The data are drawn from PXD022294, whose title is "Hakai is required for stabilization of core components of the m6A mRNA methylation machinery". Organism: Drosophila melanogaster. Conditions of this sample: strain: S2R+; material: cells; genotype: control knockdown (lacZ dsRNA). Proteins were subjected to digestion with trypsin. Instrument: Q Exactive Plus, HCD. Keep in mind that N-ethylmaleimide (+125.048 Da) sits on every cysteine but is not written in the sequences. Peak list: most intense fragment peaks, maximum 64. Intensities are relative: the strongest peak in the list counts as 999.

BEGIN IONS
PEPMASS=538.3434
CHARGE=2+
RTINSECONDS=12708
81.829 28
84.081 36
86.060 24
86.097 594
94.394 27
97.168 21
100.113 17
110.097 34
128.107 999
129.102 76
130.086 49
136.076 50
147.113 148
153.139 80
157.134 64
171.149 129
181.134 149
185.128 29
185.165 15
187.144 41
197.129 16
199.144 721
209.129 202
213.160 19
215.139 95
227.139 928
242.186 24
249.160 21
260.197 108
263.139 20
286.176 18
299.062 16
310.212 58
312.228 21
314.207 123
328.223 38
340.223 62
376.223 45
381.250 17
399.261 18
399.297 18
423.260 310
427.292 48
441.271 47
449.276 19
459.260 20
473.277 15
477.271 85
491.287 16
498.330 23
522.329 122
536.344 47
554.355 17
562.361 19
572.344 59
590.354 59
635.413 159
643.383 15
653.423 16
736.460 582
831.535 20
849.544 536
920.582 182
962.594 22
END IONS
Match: (ac)-LAITLVYLK
Confidence: 0.85
Other contenders: none in contention
Mass error: +3.1 ppm
Explained intensity: 89%
Residues the ladder does not order: none
Ions assigned: 147.11 (y1), 260.20 (y2), 423.26 (y3), 522.33 (y4), 635.41 (y5), 736.46 (y6), 849.54 (y7), 920.58 (y8), 227.14 (b2), 340.22 (b3), 441.27 (b4), 554.36 (b5), 653.42 (b6), 129.10 (y1-18), 130.09 (y1-17), 242.19 (y2-18), 831.54 (y7-18), 209.13 (b2-18), 536.34 (b5-18), 128.11 (a1), 199.14 (a2), 312.23 (a3), 157.13 (internal-AI-28), 185.13 (internal-AI), 185.17 (internal-LV-28), 187.14 (internal-IT-28), 197.13 (internal-IT-18), 213.16 (internal-LV), 215.14 (internal-IT), 263.14 (internal-VY), 286.18 (internal-AIT), 310.21 (internal-ITL-18), 314.21 (internal-TLV), 328.22 (internal-ITL), 376.22 (internal-LVY), 399.26 (internal-AITL), 427.29 (internal-ITLV), 477.27 (internal-TLVY), 84.08 (K-17 immonium), 86.10 (L/I immonium), 136.08 (Y immonium)